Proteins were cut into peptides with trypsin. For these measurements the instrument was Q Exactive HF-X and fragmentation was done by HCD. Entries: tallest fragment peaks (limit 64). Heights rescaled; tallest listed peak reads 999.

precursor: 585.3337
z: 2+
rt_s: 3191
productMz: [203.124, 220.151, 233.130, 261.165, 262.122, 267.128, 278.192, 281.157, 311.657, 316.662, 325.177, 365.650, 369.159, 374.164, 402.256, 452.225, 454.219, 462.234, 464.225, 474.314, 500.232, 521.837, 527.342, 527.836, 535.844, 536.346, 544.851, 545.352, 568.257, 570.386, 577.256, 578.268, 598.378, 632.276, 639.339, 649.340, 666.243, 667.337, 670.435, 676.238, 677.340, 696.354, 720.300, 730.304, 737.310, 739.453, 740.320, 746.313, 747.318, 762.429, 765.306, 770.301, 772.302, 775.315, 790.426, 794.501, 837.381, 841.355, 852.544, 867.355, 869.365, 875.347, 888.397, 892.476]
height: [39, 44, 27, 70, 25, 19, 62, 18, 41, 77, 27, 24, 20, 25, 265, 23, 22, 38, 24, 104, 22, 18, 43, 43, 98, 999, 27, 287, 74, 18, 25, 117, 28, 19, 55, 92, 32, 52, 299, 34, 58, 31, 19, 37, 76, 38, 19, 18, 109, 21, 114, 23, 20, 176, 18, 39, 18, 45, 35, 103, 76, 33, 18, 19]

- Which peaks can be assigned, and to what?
  203.124 -> b2-NH3, 220.151 -> b2, 261.165 -> y2-NH3, 278.192 -> y2, 402.256 -> b4-H3PO4, 474.314 -> y4, 500.232 -> b4, 536.346 -> p-H3PO4 2+, 598.378 -> b6-H3PO4, 670.435 -> y6, 696.354 -> b6, 739.453 -> y7-H3PO4, 794.501 -> b8-H3PO4, 852.544 -> y8-H3PO4, 892.476 -> b8

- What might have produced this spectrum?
  GR(+6.02)LS(+79.97)PVPVPR(+6.02)
Confidence: 0.99

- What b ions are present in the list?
  b2, b4, b6 and b8.

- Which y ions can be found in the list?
  y2, y4 and y6.

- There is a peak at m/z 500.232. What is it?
  m/z 500.232 represents b4, namely the first 4 residues (GRLS), charge 1+.

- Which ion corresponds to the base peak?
  You are looking at p-H3PO4 2+ at m/z 536.346, which corresponds to the whole peptide after loss of phosphoric acid.